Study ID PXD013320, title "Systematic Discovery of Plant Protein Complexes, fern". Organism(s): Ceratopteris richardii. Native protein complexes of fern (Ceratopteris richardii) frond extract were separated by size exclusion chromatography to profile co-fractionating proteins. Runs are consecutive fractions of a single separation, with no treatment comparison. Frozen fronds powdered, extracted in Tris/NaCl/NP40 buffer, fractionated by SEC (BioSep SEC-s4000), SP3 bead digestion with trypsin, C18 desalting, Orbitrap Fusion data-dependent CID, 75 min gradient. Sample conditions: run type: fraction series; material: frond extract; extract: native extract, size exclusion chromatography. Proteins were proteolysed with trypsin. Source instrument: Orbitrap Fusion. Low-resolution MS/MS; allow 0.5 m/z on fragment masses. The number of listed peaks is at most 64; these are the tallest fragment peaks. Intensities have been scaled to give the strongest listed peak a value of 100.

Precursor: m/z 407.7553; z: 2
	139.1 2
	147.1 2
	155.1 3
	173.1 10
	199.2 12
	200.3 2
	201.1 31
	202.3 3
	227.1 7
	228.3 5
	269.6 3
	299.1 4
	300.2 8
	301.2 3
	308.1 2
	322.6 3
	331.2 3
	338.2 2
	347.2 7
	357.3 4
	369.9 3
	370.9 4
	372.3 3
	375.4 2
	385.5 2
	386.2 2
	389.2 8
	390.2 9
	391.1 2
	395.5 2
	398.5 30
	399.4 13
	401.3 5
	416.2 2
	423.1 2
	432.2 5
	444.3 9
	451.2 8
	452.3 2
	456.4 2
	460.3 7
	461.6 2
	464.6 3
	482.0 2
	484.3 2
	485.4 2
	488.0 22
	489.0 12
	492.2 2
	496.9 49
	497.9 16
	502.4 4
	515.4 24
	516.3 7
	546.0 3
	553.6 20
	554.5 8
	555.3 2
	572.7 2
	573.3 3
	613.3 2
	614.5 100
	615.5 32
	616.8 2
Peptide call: AEVALALK (0.99)
Molecular formula: C37H67N9O11; Monoisotopic mass: 813.4960 Da; Bond coverage: 5 of 7; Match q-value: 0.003; Measured neutral mass: 813.496 Da
Interpreted peaks:
mz,ion
147.1,y1
331.2,y3
444.3,y4
515.4,y5
614.5,y6
201.1,b2
300.2,b3
484.3,b5
173.1,a2
516.3,y5 isotope
615.5,y6 isotope